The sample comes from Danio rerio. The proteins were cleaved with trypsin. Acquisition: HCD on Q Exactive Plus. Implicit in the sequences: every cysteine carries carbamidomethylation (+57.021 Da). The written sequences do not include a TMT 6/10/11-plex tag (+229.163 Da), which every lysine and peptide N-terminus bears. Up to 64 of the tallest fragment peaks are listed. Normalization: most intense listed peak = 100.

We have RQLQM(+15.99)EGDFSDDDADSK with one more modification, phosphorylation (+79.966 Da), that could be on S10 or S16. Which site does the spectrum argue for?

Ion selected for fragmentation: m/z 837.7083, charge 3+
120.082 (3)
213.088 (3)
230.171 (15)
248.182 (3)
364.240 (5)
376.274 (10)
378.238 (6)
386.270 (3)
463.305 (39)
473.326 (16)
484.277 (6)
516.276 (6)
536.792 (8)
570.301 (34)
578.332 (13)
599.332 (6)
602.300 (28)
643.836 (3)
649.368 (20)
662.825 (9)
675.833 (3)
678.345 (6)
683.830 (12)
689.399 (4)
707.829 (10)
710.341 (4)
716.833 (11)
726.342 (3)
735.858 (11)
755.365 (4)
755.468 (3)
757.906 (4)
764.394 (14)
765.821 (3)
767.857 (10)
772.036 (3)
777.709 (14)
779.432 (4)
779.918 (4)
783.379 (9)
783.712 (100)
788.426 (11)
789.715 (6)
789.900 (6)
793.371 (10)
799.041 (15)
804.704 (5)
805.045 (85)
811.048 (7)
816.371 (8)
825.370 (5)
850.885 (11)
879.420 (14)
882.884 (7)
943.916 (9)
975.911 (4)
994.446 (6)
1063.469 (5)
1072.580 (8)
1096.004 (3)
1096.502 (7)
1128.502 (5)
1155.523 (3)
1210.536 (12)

The modification lies on S10, hence RQLQM(+15.99)EGDFS(+79.97)DDDADSK. On the basis of y_2 at 463.305, y_4 at 649.368 and y_6 at 879.420, the site that fits is S10, not S16.

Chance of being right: 0.99
Peaks accounted for: 120.08: immonium F; 376.27: y_1; 378.24: b_4^2; 386.27: b_1; 463.31: y_2; 516.28: b_6^2; 578.33: y_3; 602.30: b_8^2; 649.37: y_4; 675.83: b_9^2; 710.34: b_10-H3PO4^2; 755.47: b_4; 764.39: y_5; 767.86: b_11-H3PO4^2; 805.05: p-H3PO4^3; 816.37: p-CH4SO^3; 825.37: b_12-H3PO4^2; 879.42: y_6; 882.88: b_13-H3PO4^2; 975.91: b_15-H3PO4^2; 994.45: y_7; 1063.47: y_8-H3PO4; 1210.54: y_9-H3PO4